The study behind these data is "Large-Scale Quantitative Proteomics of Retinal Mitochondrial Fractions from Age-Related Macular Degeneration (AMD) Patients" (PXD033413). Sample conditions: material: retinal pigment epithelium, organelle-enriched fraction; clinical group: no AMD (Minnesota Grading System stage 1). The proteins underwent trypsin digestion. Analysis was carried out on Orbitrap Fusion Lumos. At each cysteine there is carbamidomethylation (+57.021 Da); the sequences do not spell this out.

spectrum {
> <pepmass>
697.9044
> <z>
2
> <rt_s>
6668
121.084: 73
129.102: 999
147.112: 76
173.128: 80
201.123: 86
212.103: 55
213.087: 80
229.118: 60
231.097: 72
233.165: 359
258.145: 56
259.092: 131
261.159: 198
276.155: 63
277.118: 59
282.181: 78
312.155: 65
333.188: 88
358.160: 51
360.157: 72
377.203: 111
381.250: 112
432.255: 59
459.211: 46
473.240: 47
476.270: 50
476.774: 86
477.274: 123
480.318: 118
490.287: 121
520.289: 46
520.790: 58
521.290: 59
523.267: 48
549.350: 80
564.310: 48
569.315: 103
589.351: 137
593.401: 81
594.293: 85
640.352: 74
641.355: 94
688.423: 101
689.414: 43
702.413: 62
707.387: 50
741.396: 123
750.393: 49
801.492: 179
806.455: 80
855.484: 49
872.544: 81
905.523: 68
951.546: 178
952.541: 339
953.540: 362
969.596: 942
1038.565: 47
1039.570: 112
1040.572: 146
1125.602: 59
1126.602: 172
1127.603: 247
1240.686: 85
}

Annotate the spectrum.
y1-H2O: 129.102
y1: 147.112
y2-H2O: 258.145
y2: 276.155
int. PAL: 282.181
y3: 377.203
int. PALV: 381.250
int. PALVV: 480.318
y4: 490.287
b4: 523.267
y10²⁺: 549.350
y5: 589.351
int. PALVVL: 593.401
y6: 688.423
b6: 707.387
b7: 806.455
y8: 872.544
b8: 905.523
y9: 969.596

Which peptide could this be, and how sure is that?
[Gln->pyro-Glu]-QWKPALVVLTEK
Assignment confidence: 99%
Could also be: none in contention

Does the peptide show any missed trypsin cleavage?
Count: 0.

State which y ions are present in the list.
y1, y2, y3, y4, y5, y6, y8, y9 and y10.

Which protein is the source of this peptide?
Beta-1-syntrophin (SNTB1, Q13884), residues 340 to 351.

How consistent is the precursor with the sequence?
theoretical_mz=697.9057; error=-1.9 ppm.